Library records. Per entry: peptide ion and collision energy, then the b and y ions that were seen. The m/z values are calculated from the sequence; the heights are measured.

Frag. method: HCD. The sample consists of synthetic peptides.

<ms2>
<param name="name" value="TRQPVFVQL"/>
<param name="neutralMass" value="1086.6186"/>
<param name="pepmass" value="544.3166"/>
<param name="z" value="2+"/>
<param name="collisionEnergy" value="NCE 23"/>
<mass>132.1019 258.1561 260.1605 291.6715 359.2289 365.2057 386.2146 414.7400 478.7693 483.2674 506.2973 582.3358 702.4185 729.4042 828.4727 830.4771 956.5312</mass>
<rel>0.068 0.040 0.398 0.029 0.097 0.160 0.073 0.446 0.340 0.007 0.063 0.389 0.037 0.708 1.000 0.023 0.159</rel>
<annotation>"y1" "b2" "y2" "b5²⁺" "y3" "b6²⁺" "b3" "b7²⁺" "b8²⁺" "b4" "y4" "b5" "y6" "b6" "b7" "y7" "b8"</annotation>
</ms2>

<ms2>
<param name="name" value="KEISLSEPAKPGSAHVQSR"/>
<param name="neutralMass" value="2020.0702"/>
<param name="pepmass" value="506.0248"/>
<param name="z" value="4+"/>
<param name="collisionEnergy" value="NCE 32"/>
<mass>175.1190 245.1426 258.1448 262.1510 313.4983 313.6721 329.6921 349.1906 356.1966 371.2289 390.2096 392.7067 412.2266 413.2311 421.2174 442.2418 442.7398 455.2408 458.2609 469.7438 484.2514 489.2780 511.6071 521.9461 533.7913 550.9568 569.3098 571.3450 587.3161 588.6515 617.8362 619.3430 626.3369 631.6656 658.3770 682.3575 697.3740 698.3776 725.8735 766.9070 782.4155 784.4060 787.4196 825.9315 841.4275 884.4724 938.4802 955.5095 1066.5752 1083.6045 1137.6123 1234.6650</mass>
<rel>0.030 0.012 0.047 0.042 0.045 0.120 0.007 0.012 0.031 0.065 0.221 0.032 0.537 0.030 0.073 0.011 0.005 0.011 0.068 1.000 0.038 0.314 0.034 0.066 0.235 0.116 0.082 0.101 0.013 0.096 0.665 0.032 0.130 0.030 0.079 0.060 0.023 0.064 0.252 0.012 0.087 0.026 0.145 0.213 0.060 0.005 0.460 0.059 0.011 0.008 0.007 0.015</rel>
<annotation>"y1" "y4²⁺" "b2" "y2" "y9³⁺" "y5²⁺" "b6²⁺" "y6²⁺" "y10³⁺" "b3" "y3" "y7²⁺" "y12³⁺" "b12³⁺" "y8²⁺" "b13³⁺" "b8²⁺" "y13³⁺" "b4" "y9²⁺" "y14³⁺" "y4" "b15³⁺" "y15³⁺" "y10²⁺" "y16³⁺" "y11²⁺" "b5" "b17³⁺" "y17³⁺" "y12²⁺" "b12²⁺" "y5" "y18³⁺" "b6" "y13²⁺" "y6" "b14²⁺" "y14²⁺" "b15²⁺" "y15²⁺" "y7" "b7" "y16²⁺" "y8" "b8" "y9" "b9" "y10" "b10" "y11" "y12"</annotation>
</ms2>

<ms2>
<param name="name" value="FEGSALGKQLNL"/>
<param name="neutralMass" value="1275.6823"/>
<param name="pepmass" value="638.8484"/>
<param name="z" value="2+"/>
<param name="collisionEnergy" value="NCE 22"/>
<mass>132.1019 246.1448 277.1183 334.1397 359.2289 421.1718 459.7376 472.2822 487.2875 492.2089 500.7929 516.2797 573.3011 605.2930 615.3824 662.3144 672.4039 785.4880 790.4094 856.5251 918.4680 943.5571 1000.5786 1031.5520 1129.6212 1145.5950</mass>
<rel>0.050 0.613 0.725 0.185 0.077 0.162 0.027 0.022 0.043 0.219 0.082 0.131 0.956 0.406 0.110 0.053 1.000 0.539 0.066 0.294 0.188 0.121 0.810 0.721 0.031 0.057</rel>
<annotation>"y1" "y2" "b2" "b3" "y3" "b4" "b9²⁺" "y9²⁺" "y4" "b5" "y10²⁺" "b10²⁺" "b11²⁺" "b6" "y5" "b7" "y6" "y7" "b8" "y8" "b9" "y9" "y10" "b10" "y11" "b11"</annotation>
</ms2>

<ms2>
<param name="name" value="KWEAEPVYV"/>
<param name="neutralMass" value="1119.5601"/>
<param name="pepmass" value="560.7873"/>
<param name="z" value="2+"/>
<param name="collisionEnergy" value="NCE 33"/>
<mass>118.0863 281.1496 315.1815 444.2242 515.2612 644.3038 741.3566 840.4250 1003.4883</mass>
<rel>0.292 0.916 0.043 0.067 0.104 0.804 0.127 1.000 0.146</rel>
<annotation>"y1" "y2" "b2" "b3" "b4" "b5" "b6" "b7" "b8"</annotation>
</ms2>

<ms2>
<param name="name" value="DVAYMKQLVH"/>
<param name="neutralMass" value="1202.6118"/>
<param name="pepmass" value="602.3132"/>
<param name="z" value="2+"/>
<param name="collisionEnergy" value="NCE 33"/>
<mass>156.0768 215.1026 255.1452 286.1397 312.6950 368.2292 378.2153 418.7022 449.2031 459.7469 495.2655 496.2878 544.7997 580.2435 624.3828 708.3385 755.4233 836.3971 918.4866 949.4811 989.5237 1048.5496</mass>
<rel>1.000 0.411 0.110 0.338 0.010 0.059 0.042 0.004 0.086 0.135 0.219 0.053 0.033 0.023 0.128 0.011 0.123 0.047 0.081 0.039 0.089 0.024</rel>
<annotation>"y1" "b2" "y2" "b3" "y5²⁺" "y3" "y6²⁺" "b7²⁺" "b4" "y7²⁺" "y8²⁺" "y4" "y9²⁺" "b5" "y5" "b6" "y6" "b7" "y7" "b8" "y8" "b9"</annotation>
</ms2>

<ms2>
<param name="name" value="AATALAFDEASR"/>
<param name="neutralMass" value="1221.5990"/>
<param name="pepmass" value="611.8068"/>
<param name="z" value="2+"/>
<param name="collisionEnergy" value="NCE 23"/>
<mass>143.0815 175.1190 244.1292 262.1510 315.1663 333.1881 362.6667 398.1852 428.2504 454.7273 462.2307 490.2458 499.2875 540.7697 576.2882 577.2576 646.3559 724.3260 761.3828 795.3632 890.4254 908.4472 961.4625 979.4843 1048.4945 1080.5320 1151.5691</mass>
<rel>0.157 0.049 0.390 0.107 0.561 0.100 0.012 0.009 0.520 0.130 0.141 0.036 0.265 0.204 0.016 0.299 0.031 0.706 0.009 1.000 0.010 0.439 0.009 0.161 0.002 0.074 0.003</rel>
<annotation>"b2" "y1" "b3" "y2" "b4" "y3" "y6²⁺" "y7²⁺" "b5" "y8²⁺" "y4" "y9²⁺" "b6" "y10²⁺" "y11²⁺" "y5" "b7" "y6" "b8" "y7" "b9" "y8" "b10" "y9" "b11" "y10" "y11"</annotation>
</ms2>

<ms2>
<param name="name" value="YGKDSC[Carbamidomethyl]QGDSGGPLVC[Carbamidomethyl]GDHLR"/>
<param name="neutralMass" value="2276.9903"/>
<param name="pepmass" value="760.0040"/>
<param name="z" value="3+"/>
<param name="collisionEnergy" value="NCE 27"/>
<mass>175.1190 288.2030 299.1588 349.1870 379.1741 425.2619 428.7083 506.1955 533.7767 540.2889 562.2875 590.7982 597.3104 606.7329 634.3142 655.2593 711.2767 711.8013 720.3384 757.3410 761.3356 784.3677 839.3352 856.4094 907.8990 965.4125 969.4935 1011.3836 1066.5463 1123.5677 1155.4371 1212.4586</mass>
<rel>0.036 0.046 0.033 0.040 0.190 0.063 0.104 0.046 0.383 0.034 0.165 0.060 0.241 0.044 0.277 0.112 0.053 0.163 0.203 1.000 0.159 0.063 0.068 0.475 0.112 0.166 0.062 0.149 0.159 0.049 0.049 0.198</rel>
<annotation>"y1" "y2" "y5²⁺" "b3" "y6²⁺" "y3" "y7²⁺" "b9²⁺" "y9²⁺" "y4" "y10²⁺" "y11²⁺" "y5" "b12²⁺" "y12²⁺" "b13²⁺" "b6" "b14²⁺" "y14²⁺" "y6" "b15²⁺" "y15²⁺" "b7" "y7" "y17²⁺" "y18²⁺" "y8" "b9" "y9" "y10" "b11" "b12"</annotation>
</ms2>

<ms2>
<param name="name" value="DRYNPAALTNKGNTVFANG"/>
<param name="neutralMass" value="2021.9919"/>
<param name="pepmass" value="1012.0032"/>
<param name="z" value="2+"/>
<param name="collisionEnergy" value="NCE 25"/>
<mass>190.0822 408.1878 549.2416 708.3549 717.3315 779.3682 788.3686 808.4130 881.9472 901.4526 907.4632 917.4658 954.4897 974.4872 1002.5003 1021.5061 1116.5432 1122.5538 1235.6378 1244.6382</mass>
<rel>0.081 0.215 0.571 0.103 0.324 0.148 0.673 0.451 0.312 1.000 0.121 0.595 0.764 0.875 0.632 0.191 0.235 0.234 0.165 0.294</rel>
<annotation>"y2" "y4" "b4" "b13²⁺" "b6" "y8" "b7" "b15²⁺" "b16²⁺" "b8" "y9" "b17²⁺" "y18²⁺" "b18²⁺" "b9" "y10" "b10" "y11" "y12" "b11"</annotation>
</ms2>

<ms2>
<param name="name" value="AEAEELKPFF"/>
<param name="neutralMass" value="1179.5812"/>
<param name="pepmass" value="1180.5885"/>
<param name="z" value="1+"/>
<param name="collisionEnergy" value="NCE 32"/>
<mass>166.0863 201.0870 272.1241 313.1547 401.1667 410.2074 530.2093 538.3024 643.2933 651.3865 771.3883 868.4411 1015.5095</mass>
<rel>0.013 1.000 0.519 0.096 0.616 0.376 0.725 0.329 0.191 0.042 0.029 0.101 0.033</rel>
<annotation>"y1" "b2" "b3" "y2" "b4" "y3" "b5" "y4" "b6" "y5" "b7" "b8" "b9"</annotation>
</ms2>